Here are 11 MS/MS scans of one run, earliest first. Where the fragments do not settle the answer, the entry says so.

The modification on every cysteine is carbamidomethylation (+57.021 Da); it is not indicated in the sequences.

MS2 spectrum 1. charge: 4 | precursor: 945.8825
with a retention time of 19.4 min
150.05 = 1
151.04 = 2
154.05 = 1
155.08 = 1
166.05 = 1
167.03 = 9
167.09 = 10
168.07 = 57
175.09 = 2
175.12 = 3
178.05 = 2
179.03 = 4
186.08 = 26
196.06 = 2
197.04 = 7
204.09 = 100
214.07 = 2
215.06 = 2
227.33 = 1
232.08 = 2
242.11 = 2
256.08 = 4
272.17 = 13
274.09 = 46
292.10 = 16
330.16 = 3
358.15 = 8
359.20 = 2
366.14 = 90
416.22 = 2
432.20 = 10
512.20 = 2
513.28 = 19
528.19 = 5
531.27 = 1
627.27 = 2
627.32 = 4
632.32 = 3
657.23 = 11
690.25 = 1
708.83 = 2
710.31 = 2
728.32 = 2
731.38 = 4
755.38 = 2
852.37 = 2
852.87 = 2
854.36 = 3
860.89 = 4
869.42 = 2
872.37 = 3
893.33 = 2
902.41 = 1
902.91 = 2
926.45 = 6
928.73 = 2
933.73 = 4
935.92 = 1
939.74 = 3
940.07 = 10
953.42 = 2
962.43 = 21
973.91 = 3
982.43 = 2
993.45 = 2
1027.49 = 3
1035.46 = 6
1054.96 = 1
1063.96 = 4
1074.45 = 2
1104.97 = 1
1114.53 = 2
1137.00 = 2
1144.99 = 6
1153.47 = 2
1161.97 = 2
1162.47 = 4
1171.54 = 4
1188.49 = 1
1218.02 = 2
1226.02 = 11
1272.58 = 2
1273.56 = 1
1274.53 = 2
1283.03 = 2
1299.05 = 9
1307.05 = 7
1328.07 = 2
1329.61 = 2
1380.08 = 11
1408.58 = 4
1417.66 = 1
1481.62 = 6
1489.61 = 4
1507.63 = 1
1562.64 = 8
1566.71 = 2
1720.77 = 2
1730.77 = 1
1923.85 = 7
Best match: not identified

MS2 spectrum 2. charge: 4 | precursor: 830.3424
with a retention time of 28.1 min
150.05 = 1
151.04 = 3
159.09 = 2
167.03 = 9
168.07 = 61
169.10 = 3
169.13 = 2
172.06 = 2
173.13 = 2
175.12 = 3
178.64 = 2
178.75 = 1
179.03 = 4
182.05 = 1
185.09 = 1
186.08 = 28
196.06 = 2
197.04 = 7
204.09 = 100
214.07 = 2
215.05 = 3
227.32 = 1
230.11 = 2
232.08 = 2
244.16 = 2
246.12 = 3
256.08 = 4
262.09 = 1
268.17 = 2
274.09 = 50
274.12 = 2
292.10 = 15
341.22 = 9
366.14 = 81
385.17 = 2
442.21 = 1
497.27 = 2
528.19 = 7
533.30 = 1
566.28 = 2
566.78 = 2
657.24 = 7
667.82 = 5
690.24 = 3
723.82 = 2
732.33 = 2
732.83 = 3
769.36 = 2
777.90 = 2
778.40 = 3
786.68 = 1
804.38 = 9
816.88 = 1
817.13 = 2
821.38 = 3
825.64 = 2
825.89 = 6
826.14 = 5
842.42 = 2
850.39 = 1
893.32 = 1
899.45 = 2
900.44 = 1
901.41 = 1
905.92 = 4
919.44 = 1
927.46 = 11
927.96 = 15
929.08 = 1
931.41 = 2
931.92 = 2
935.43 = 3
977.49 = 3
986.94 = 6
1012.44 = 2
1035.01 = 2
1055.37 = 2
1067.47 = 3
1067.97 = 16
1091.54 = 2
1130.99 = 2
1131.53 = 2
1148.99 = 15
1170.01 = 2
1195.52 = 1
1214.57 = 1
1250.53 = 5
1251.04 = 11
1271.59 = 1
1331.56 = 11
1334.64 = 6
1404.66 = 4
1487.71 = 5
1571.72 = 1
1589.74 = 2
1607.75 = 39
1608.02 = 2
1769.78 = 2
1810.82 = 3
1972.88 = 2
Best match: SWPAVGN(+1913.68)CSSALR (fairly high)
Chemical formula: C132H212N24O72S | Theoretical neutral mass: 3317.3386 Da | Bond coverage: 4 of 12 | Order not fixed by the main ion series: S1-W2, P3-A4, V5-C8, S9-L12
Matched peaks: 159.09 = imm(W) | 168.07 = HexNAc-2H2O | 169.10 = int(PA) | 175.12 = y1 | 186.08 = HexNAc-H2O | 204.09 = HexNAc | 246.12 = a2 | 268.17 = int(PAV) | 274.09 = NeuAc-H2O | 274.12 = b2 | 292.10 = NeuAc | 366.14 = HexHexNAc | 442.21 = b4 | 528.19 = Hex2HexNAc | 533.30 = y5 | 566.28 = y11^2+ | 566.78 = y11^2+ 13C | 657.24 = HexHexNAcNeuAc | 804.38 = Y1^2+ | 905.92 = Y2^2+ | 986.94 = Y3^2+ | 1067.97 = Y4^2+ | 1148.99 = Y5^2+ | 1404.66 = Y0 | 1607.75 = Y1 | 1810.82 = Y2 | 1972.88 = Y3

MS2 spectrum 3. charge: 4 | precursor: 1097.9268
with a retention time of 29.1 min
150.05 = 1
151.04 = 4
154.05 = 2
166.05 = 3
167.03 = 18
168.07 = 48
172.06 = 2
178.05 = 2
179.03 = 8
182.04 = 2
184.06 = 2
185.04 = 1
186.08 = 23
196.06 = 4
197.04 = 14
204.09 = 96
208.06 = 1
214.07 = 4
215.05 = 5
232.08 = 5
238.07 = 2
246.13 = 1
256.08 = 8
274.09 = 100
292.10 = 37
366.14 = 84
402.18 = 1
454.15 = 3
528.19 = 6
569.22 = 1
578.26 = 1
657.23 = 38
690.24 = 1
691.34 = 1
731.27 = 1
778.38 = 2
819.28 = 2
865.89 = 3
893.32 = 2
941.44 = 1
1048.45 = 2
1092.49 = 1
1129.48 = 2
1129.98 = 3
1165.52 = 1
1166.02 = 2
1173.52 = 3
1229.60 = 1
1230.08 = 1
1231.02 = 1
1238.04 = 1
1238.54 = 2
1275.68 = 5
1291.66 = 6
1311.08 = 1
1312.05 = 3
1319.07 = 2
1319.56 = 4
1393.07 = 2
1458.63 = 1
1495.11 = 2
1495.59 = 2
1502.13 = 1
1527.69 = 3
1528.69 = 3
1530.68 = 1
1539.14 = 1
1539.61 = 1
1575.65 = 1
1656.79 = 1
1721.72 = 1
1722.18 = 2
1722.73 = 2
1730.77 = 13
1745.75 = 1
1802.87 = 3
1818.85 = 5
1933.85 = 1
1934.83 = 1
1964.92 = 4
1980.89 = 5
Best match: CIQAN(+2861.00)YSLMENGK (fairly high)
Chemical formula: C172H278N26O101S2 | Theoretical neutral mass: 4387.6858 Da | Bond coverage: 5 of 12 | Order not fixed by the main ion series: C1-Q3, A4-N5, M9-K13
Matched peaks: 168.07 = HexNAc-2H2O | 186.08 = HexNAc-H2O | 204.09 = HexNAc | 246.13 = a2 | 274.09 = NeuAc-H2O | 292.10 = NeuAc | 366.14 = HexHexNAc | 402.18 = b3 | 528.19 = Hex2HexNAc | 578.26 = y5 | 657.23 = HexHexNAcNeuAc | 691.34 = y6 | 778.38 = y7 | 865.89 = Y1^2+ | 941.44 = y8 | 1048.45 = Y3^2+ | 1129.48 = Y4^2+ | 1129.98 = Y4^2+ 13C | 1527.69 = Y0 | 1528.69 = Y0 13C | 1730.77 = Y1 | 1933.85 = Y2

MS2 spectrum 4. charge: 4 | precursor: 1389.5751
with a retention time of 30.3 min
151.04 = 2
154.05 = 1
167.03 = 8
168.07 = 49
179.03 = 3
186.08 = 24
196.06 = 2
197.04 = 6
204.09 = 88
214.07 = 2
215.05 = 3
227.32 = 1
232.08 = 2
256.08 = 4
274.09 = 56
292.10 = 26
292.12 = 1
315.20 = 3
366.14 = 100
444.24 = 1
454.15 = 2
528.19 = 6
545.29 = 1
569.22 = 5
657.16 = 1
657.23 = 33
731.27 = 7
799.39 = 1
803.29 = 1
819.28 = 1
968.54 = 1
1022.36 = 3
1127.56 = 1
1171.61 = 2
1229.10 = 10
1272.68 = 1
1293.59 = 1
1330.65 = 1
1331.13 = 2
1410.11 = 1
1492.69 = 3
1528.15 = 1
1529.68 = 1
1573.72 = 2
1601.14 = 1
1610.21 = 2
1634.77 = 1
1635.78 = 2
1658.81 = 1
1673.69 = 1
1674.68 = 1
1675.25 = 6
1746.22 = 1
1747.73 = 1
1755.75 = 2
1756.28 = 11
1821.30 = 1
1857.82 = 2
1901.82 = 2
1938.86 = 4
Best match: ADGTVNQIEGEATPVNLTEPAK plus an N-glycan near 3301 Da; its composition is open (fairly high)
Matched peaks: 168.07 = HexNAc-2H2O | 186.08 = HexNAc-H2O | 204.09 = HexNAc | 274.09 = NeuAc-H2O | 292.10 = NeuAc | 315.20 = y3 | 366.14 = HexHexNAc | 444.24 = y4 | 528.19 = Hex2HexNAc | 545.29 = y5 | 657.23 = HexHexNAcNeuAc | 799.39 = b8 | 968.54 = y9 | 1127.56 = Y0^2+ | 1229.10 = Y1^2+ | 1330.65 = Y2^2+ | 1492.69 = Y4^2+ | 1573.72 = Y5^2+

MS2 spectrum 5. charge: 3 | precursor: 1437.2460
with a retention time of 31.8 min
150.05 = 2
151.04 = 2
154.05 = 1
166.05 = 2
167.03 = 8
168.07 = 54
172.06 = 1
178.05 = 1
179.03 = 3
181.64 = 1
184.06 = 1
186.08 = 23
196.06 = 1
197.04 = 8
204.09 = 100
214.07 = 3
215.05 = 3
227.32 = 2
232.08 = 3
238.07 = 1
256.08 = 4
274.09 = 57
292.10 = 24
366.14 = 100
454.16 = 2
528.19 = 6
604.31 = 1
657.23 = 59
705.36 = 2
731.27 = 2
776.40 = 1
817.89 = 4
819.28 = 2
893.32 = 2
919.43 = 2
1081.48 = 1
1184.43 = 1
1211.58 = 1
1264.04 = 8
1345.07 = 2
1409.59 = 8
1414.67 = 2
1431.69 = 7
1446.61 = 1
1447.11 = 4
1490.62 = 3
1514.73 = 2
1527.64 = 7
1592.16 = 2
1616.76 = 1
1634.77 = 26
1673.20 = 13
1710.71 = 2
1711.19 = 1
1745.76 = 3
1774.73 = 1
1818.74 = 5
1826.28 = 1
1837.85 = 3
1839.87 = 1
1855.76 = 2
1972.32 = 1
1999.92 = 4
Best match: LNAENNATFYFK plus an N-glycan near 2878 Da; its composition is open (fairly high)
Matched peaks: 168.07 = HexNAc-2H2O | 186.08 = HexNAc-H2O | 204.09 = HexNAc | 274.09 = NeuAc-H2O | 292.10 = NeuAc | 366.14 = HexHexNAc | 528.19 = Hex2HexNAc | 604.31 = y4 | 657.23 = HexHexNAcNeuAc | 705.36 = y5 | 776.40 = y6 | 817.89 = Y1^2+ | 919.43 = Y2^2+ | 1081.48 = Y4^2+ | 1431.69 = Y0 | 1634.77 = Y1 | 1837.85 = Y2 | 1999.92 = Y3

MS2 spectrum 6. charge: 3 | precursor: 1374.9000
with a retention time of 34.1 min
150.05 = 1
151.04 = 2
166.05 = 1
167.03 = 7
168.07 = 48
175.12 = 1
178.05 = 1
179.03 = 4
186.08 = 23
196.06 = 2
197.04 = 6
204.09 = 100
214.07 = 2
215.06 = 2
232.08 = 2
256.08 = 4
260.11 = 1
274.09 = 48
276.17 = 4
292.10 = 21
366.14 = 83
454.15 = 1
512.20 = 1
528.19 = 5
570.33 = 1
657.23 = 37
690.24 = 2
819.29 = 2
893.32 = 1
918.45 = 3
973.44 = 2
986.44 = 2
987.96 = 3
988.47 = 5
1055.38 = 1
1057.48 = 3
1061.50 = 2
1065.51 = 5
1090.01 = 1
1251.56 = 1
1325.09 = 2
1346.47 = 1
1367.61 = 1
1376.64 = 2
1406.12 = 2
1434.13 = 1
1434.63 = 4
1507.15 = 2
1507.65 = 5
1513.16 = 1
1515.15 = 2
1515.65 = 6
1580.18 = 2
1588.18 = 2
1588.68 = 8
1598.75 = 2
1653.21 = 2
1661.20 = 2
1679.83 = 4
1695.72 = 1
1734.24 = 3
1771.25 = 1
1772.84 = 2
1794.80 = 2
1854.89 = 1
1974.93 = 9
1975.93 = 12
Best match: VCQDCPLLAPLN(+2350.83)DTR (fairly high)
Chemical formula: C163H268N28O90S2 | Theoretical neutral mass: 4121.6696 Da | Bond coverage: 5 of 14 | Order not fixed by the main ion series: V1-C2, Q3-L8, P10-D13
Matched peaks: 168.07 = HexNAc-2H2O | 175.12 = y1 | 186.08 = HexNAc-H2O | 204.09 = HexNAc | 260.11 = b2 | 274.09 = NeuAc-H2O | 276.17 = y2 | 292.10 = NeuAc | 366.14 = HexHexNAc | 512.20 = HexHexNAcFuc | 528.19 = Hex2HexNAc | 657.23 = HexHexNAcNeuAc | 986.44 = b8 | 987.96 = Y1^2+ | 988.47 = Y1^2+ 13C | 1057.48 = b9 | 1251.56 = Y4^2+ | 1974.93 = Y1 | 1975.93 = Y1 13C

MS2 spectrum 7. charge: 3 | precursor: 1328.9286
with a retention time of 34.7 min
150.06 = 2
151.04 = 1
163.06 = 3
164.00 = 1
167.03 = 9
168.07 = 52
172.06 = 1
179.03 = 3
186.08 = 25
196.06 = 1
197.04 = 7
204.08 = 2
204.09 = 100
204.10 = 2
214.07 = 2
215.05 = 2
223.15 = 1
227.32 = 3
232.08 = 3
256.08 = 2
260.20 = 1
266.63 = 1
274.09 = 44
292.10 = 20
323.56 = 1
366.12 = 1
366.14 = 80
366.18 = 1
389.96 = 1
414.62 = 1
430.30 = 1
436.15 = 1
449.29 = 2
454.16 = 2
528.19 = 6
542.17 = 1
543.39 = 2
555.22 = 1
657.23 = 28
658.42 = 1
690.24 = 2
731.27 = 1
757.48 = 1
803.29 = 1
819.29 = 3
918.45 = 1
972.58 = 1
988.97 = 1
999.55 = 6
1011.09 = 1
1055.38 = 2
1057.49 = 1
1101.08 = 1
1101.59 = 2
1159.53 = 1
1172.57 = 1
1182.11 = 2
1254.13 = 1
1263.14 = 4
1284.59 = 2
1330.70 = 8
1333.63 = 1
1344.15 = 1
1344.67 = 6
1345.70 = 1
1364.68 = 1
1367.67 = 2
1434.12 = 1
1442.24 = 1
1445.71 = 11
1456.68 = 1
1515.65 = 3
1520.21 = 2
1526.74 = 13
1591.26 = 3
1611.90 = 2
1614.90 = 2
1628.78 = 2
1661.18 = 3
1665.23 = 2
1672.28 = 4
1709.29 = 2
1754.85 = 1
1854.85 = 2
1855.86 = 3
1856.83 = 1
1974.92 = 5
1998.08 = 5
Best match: VVLHPNYSQVDIGLIK, glycosylated (about 2189 Da of glycan, composition uncertain), taking the precursor as the M+1 isotope peak (fairly high)
Matched peaks: 168.07 = HexNAc-2H2O | 186.08 = HexNAc-H2O | 204.09 = HexNAc | 260.20 = y2 | 366.14 = HexHexNAc | 430.30 = y4 | 449.29 = b4 | 528.19 = Hex2HexNAc | 543.39 = y5 | 658.42 = y6 | 757.48 = y7 | 972.58 = y9 | 999.55 = Y1^2+ | 1101.08 = Y2^2+ | 1101.59 = Y2^2+ 13C | 1182.11 = Y3^2+ | 1263.14 = Y4^2+ | 1344.15 = Y5^2+ | 1998.08 = Y1

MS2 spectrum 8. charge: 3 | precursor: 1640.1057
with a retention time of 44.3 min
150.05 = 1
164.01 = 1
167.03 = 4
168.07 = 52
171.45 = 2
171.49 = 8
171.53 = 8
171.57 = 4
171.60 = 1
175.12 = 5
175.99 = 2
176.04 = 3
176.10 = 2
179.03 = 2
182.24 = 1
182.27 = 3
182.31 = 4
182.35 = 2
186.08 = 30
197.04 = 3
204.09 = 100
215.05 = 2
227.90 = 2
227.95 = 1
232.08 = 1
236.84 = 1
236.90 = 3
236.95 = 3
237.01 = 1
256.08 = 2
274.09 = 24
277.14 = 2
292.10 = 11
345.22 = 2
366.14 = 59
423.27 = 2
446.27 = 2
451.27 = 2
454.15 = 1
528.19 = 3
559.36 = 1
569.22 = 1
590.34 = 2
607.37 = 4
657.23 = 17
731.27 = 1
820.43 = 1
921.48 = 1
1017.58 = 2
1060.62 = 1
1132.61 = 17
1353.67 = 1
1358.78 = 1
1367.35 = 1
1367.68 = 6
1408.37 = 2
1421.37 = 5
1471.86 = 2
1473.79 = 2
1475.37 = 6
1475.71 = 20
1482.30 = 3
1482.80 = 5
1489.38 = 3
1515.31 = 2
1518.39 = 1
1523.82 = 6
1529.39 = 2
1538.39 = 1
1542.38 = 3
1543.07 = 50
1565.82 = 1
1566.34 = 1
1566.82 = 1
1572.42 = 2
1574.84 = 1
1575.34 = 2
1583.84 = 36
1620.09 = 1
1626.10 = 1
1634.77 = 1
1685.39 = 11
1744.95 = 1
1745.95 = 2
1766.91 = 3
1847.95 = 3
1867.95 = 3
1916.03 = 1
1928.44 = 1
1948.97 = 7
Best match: LSLHRPALEDLLLGSEAN(+1954.70)LTCTLTGLR (fairly high)
Chemical formula: C203H341N43O94S | Theoretical neutral mass: 4917.2946 Da | Bond coverage: 13 of 26 | Order not fixed by the main ion series: L1-H4, P6-E9, G14-E16, A17-L19, C21-T22, G25-L26
Matched peaks: 168.07 = HexNAc-2H2O | 175.12 = y1 | 186.08 = HexNAc-H2O | 204.09 = HexNAc | 274.09 = NeuAc-H2O | 292.10 = NeuAc | 345.22 = y3 | 366.14 = HexHexNAc | 423.27 = a4 | 446.27 = y4 | 451.27 = b4 | 528.19 = Hex2HexNAc | 559.36 = y5 | 590.34 = b5-17 | 607.37 = b5 | 657.23 = HexHexNAcNeuAc | 820.43 = y7 | 921.48 = y8 | 1017.58 = b9 | 1132.61 = b10 | 1358.78 = b12 | 1471.86 = b13 | 1475.71 = y14-17 | 1482.30 = Y0^2+ | 1482.80 = Y0^2+ 13C | 1583.84 = Y1^2+ | 1685.39 = Y2^2+ | 1744.95 = b16 | 1745.95 = b16 13C

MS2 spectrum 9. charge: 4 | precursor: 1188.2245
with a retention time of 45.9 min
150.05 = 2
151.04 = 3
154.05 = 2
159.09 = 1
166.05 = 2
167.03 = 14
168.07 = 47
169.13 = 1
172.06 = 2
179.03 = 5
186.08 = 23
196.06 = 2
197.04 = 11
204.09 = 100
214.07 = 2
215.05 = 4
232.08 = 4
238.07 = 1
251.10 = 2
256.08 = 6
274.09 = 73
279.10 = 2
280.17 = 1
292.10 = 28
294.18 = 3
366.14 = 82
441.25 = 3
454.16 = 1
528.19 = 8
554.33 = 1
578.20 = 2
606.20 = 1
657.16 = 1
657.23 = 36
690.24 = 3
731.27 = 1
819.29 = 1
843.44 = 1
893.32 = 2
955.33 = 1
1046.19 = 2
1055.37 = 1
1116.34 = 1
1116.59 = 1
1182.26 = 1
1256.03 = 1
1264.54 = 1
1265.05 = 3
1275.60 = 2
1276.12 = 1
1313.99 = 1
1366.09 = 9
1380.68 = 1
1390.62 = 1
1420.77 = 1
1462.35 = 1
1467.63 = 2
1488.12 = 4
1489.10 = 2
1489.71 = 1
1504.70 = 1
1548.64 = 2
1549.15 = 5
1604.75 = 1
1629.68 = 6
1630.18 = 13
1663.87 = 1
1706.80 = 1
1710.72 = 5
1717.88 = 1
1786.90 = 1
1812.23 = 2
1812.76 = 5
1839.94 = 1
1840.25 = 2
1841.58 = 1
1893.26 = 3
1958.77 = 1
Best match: CSDGWSFDATTLDDNGTMLFFK, glycosylated (about 2222 Da of glycan, composition uncertain) (fairly high)
Matched peaks: 159.09 = imm(W) | 168.07 = HexNAc-2H2O | 186.08 = HexNAc-H2O | 204.09 = HexNAc | 274.09 = NeuAc-H2O | 292.10 = NeuAc | 294.18 = y2 | 366.14 = HexHexNAc | 441.25 = y3 | 528.19 = Hex2HexNAc | 554.33 = y4 | 578.20 = a5 | 606.20 = b5 | 657.23 = HexHexNAcNeuAc | 843.44 = y7 | 955.33 = b8 | 1264.54 = Y0^2+ | 1265.05 = Y0^2+ 13C | 1366.09 = Y1^2+ | 1467.63 = Y2^2+ | 1548.64 = Y3^2+ | 1549.15 = Y3^2+ 13C | 1629.68 = Y4^2+ | 1630.18 = Y4^2+ 13C | 1710.72 = Y5^2+

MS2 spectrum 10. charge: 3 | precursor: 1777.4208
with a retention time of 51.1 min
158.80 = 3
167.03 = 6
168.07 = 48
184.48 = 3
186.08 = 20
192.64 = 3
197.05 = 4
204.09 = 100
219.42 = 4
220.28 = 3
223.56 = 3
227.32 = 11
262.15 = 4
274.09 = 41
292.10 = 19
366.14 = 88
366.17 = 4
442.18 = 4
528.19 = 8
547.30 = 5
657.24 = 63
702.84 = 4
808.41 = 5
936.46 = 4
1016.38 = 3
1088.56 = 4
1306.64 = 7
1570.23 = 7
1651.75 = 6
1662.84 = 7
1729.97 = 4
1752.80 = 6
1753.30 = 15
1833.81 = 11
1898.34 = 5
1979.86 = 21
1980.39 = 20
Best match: MLNTSSLLEQLNEQFNWVSR with an N-glycan of about 2920 Da, composition not settled, taking the precursor as the M+1 isotope peak (fairly high)
Matched peaks: 168.07 = HexNAc-2H2O | 186.08 = HexNAc-H2O | 204.09 = HexNAc | 262.15 = y2 | 274.09 = NeuAc-H2O | 292.10 = NeuAc | 366.14 = HexHexNAc | 528.19 = Hex2HexNAc | 547.30 = y4 | 657.24 = HexHexNAcNeuAc | 808.41 = y6 | 936.46 = y7 | 1306.64 = Y1^2+ | 1570.23 = Y4^2+ | 1662.84 = y13

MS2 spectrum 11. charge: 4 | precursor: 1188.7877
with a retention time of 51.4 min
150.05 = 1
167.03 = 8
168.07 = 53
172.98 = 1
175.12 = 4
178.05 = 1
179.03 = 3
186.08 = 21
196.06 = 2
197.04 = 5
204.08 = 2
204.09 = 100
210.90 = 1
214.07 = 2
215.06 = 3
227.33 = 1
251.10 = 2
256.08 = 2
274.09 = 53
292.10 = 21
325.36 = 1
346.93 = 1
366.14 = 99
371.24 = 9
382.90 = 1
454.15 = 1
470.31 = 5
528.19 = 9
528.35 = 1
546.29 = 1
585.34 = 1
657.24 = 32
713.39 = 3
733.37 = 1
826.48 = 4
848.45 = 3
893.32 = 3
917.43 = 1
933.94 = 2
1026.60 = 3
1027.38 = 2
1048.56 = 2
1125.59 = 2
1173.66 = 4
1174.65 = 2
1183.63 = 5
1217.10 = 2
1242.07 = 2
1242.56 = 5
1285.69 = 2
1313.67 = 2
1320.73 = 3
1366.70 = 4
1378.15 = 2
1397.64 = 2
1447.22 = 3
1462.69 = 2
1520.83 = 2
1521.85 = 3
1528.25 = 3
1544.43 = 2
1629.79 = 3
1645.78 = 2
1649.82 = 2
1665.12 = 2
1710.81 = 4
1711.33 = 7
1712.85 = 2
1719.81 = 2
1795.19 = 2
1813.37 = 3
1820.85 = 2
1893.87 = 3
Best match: VSNQTLSLFFTVLQDVPVR carrying about 2588 Da of N-glycan of unsettled composition, taking the precursor as the M+1 isotope peak (fairly high)
Matched peaks: 168.07 = HexNAc-2H2O | 175.12 = y1 | 186.08 = HexNAc-H2O | 204.09 = HexNAc | 366.14 = HexHexNAc | 371.24 = y3 | 470.31 = y4 | 528.19 = Hex2HexNAc | 585.34 = y5 | 713.39 = y6 | 826.48 = y7 | 1026.60 = y9 | 1173.66 = y10 | 1183.63 = Y1^2+ | 1320.73 = y11 | 1447.22 = Y4^2+ | 1528.25 = Y5^2+

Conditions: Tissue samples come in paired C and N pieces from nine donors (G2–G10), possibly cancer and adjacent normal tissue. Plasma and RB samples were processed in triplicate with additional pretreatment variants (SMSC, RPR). Experimental condition: material: plasma. Cleaved with trypsin. Method used for fragmentation: HCD.